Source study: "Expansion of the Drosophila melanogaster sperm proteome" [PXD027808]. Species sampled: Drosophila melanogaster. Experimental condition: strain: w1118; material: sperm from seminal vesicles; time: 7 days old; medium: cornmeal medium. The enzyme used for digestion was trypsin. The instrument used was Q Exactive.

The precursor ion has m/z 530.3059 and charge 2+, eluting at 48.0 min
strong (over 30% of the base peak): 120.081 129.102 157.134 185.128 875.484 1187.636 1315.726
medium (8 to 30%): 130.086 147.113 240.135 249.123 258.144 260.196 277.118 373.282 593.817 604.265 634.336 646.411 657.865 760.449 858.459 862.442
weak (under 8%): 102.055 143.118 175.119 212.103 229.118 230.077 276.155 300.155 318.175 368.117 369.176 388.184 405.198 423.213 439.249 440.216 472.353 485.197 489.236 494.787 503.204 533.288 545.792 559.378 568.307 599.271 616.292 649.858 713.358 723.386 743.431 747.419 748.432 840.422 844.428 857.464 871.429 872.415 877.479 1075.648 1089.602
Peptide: ALDNSSVIIK (confidence 99%)
Mods: none
Chemical formula: C46H82N12O16
Precursor mass error: +0.1 ppm
Matched intensity: 56%
Backbone bonds with an ion: 9 of 9
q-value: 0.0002
Protein: GH12158p (anon-WO0140519.42, Q9VFT7)
Location: 554-563
Species: Drosophila melanogaster
Precursor neutral mass: 1058.597 Da
Residues the ladder does not order: none
Peaks accounted for: 129.102: y(1)-H2O, 130.086: y(1)-NH3, 147.113: y(1), 157.134: a(2), 185.128: b(2), 229.118: int(LD), 230.077: int(DN), 260.196: y(2), 300.155: b(3), 373.282: y(3), 388.184: int(NSSV), 472.353: y(4), 494.787: y(9)(2+), 559.378: y(5), 646.411: y(6), 743.431: y(7)-NH3, 760.449: y(7), 857.464: y(8)-H2O, 858.459: y(8)-NH3, 875.484: y(8)